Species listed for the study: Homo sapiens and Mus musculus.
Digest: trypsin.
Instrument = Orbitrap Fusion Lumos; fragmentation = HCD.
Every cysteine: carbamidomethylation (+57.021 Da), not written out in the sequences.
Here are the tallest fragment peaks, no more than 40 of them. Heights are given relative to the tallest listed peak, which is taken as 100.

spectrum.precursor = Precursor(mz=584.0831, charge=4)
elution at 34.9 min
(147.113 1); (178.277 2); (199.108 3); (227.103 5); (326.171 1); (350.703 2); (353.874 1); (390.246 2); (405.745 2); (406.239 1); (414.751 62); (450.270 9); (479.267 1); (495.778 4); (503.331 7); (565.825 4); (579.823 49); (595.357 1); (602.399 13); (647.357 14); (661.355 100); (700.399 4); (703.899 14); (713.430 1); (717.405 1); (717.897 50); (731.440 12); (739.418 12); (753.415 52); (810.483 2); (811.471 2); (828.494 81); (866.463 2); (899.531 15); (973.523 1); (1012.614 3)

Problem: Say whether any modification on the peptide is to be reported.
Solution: The answer is no.

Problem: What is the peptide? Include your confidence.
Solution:
1. SFRRSVVGTPAYLAPEVLRSK (0.99)

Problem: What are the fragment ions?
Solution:
m/z 147.113: y1
m/z 390.246: y3
m/z 503.331: y4
m/z 602.399: y5
m/z 731.440: y6
m/z 828.494: y7
m/z 414.751: y7++
m/z 899.531: y8
m/z 450.270: y8++
m/z 1012.614: y9
m/z 495.778: b9++
m/z 579.823: b11++
m/z 661.355: b12++
m/z 717.897: b13++
m/z 753.415: b14++
m/z 866.463: b16++
m/z 713.430: y6-H2O
m/z 810.483: y7-H2O
m/z 811.471: y7-NH3
m/z 405.745: y7-H2O++
m/z 406.239: y7-NH3++
m/z 973.523: b9-NH3
m/z 199.108: internal TP
m/z 227.103: internal PE
m/z 326.171: internal PEV
m/z 595.357: internal PEVLR

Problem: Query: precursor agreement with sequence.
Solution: A theoretical m/z of 584.0827 puts the error at +0.7 ppm.

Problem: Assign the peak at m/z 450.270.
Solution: m/z 450.270 is identified as y8++, representing the last 8 residues (APEVLRSK), charge 2+.